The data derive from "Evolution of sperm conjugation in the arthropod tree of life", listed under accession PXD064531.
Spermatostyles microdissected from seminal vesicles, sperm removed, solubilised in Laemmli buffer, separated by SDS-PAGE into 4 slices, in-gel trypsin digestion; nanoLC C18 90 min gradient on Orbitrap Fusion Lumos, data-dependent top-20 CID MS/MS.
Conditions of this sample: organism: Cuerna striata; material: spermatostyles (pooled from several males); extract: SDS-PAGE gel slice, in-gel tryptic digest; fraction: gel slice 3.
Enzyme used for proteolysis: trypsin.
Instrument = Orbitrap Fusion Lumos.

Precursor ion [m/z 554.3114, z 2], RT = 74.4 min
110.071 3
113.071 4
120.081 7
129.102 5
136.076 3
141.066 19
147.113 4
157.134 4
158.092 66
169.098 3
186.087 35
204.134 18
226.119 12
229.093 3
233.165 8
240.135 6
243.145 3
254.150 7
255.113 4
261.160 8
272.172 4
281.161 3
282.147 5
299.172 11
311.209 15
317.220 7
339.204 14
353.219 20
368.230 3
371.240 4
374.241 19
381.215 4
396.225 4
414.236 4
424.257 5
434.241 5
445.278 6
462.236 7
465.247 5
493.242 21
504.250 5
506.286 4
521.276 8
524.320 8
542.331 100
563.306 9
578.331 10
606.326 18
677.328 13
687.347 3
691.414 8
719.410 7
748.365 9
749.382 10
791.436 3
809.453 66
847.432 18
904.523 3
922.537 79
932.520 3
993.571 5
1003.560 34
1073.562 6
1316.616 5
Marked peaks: [(147.11, "y1 +K"), (204.13, "y2 +G"), (317.22, "y3 +I"), (374.24, "y4 +G"), (445.28, "y5 +A"), (542.33, "y6 +P"), (809.45, "y9 +N[Ammonia-loss]GL"), (922.54, "y10 +L"), (993.57, "y11 +A"), (186.09, "b2 +NA"), (299.17, "b3 +L"), (129.10, "y1-H2O"), (281.16, "b3-H2O"), (282.15, "b3-NH3"), (158.09, "a2"), (169.10, "int(PA)"), (226.12, "int(PAG)"), (339.20, "int(GLPA)"), (381.22, "int(LN[Ammonia-loss]GL)"), (396.23, "int(PAGIG)")]
Possible sequences: {"NALN[Ammonia-loss]GLPAGIGK": "70%"}
Precursor neutral mass: 1106.608 Da